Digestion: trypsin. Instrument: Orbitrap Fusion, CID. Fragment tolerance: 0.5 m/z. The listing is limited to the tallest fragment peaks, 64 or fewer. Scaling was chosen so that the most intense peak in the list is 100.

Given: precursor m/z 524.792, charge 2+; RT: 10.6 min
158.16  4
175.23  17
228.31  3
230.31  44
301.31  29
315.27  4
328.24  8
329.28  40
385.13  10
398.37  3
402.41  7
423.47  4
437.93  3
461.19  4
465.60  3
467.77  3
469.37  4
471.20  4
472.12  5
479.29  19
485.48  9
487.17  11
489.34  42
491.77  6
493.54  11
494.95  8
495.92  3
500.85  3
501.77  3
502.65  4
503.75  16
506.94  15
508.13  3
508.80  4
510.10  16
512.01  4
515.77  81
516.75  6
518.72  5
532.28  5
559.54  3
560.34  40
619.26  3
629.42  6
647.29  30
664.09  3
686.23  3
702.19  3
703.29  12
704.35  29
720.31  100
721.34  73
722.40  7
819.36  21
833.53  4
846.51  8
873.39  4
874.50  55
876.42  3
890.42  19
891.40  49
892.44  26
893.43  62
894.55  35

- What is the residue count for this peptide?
  7 residues long.

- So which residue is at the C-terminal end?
  Arginine, written R.

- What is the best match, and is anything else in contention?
  - (tmt)-VC(cam)ASGK(ac)R - 0.99

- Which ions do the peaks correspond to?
  158.16  y1-NH3
175.23  y1
301.31  a1
328.24  y2-NH3
329.28  b1
402.41  y3
489.34  y4 or b2
515.77  parent-H2O 2+
532.28  a3
560.34  y5 or b3
629.42  b4-H2O
647.29  b4
703.29  y6-NH3
704.35  b5
720.31  y6
846.51  a6
874.50  b6

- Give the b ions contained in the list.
  b1, b4, b5 and b6.